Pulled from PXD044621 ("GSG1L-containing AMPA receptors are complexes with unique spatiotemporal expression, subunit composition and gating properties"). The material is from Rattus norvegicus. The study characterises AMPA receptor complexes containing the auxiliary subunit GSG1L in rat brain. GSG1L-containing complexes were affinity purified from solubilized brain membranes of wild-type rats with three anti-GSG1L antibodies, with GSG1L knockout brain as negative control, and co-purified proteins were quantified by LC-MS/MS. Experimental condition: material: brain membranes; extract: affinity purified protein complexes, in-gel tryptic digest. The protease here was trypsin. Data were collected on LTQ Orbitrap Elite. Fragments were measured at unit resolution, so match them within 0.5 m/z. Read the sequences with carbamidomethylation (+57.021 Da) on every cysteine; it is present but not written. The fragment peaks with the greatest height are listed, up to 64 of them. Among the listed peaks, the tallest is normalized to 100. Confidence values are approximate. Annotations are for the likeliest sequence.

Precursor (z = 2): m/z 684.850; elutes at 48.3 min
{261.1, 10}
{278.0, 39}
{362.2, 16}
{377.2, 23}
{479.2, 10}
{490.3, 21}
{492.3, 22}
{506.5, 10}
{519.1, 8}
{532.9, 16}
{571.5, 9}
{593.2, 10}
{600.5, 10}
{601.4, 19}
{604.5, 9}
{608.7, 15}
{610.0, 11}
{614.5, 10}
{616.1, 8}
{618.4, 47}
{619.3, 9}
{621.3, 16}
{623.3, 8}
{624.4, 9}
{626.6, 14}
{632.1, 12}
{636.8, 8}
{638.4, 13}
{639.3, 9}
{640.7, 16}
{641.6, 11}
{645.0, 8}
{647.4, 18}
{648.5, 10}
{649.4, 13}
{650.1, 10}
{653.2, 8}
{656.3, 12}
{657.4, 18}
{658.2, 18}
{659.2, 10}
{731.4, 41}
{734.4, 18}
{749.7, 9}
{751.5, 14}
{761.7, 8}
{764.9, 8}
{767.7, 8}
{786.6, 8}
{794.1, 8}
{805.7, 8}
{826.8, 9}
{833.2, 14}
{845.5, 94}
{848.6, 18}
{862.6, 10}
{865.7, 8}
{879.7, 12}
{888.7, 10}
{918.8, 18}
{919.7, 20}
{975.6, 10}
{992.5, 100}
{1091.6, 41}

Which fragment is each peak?
b2-NH3: 261.1
b2: 278.0
y4: 362.2
b3: 377.2
y5: 490.3
y6: 618.4
y6 13C: 619.3
b5-NH3: 621.3
b5: 638.4
y7: 731.4
b6-NH3: 734.4
b6: 751.5
y8: 845.5
y9: 992.5
y10: 1091.6

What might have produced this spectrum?
YNVFNLQQTGGK
Posterior probability: 0.99